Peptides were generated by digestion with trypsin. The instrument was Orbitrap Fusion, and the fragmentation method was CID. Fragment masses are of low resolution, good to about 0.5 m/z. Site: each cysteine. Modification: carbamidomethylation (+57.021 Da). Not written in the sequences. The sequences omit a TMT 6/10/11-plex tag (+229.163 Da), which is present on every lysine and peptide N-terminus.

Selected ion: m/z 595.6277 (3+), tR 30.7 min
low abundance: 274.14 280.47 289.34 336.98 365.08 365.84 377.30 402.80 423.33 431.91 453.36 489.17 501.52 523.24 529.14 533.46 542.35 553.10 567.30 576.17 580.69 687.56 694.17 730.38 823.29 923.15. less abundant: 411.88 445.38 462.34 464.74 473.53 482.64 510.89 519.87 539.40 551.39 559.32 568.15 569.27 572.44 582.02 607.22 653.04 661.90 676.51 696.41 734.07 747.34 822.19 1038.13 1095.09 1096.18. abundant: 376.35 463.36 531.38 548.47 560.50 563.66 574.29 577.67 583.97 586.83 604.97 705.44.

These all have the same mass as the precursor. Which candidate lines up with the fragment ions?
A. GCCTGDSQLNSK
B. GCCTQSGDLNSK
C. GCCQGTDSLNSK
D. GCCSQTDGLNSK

Chosen: D (GCCSQTDGLNSK). b and y ions matched to peaks: 9 for A, 10 for B, 6 for C and 13 for D.

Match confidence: confident
Ions assigned: y1 (376.35), y1+i (377.30), y6^2 (431.91), y2-H2O (445.38), b6^2 (462.34), y2 (463.36), b7-H2O^2 (510.89), b7^2 (519.87), b8-H2O^2 (539.40), b8^2 (548.47), y3-H2O (559.32), y3-NH3 (560.50), y3 (577.67), b9^2 (604.97), b3 (607.22), b10-H2O^2 (653.04), b10^2 (661.90), b11^2 (705.44), b5 (822.19), b5+i (823.29)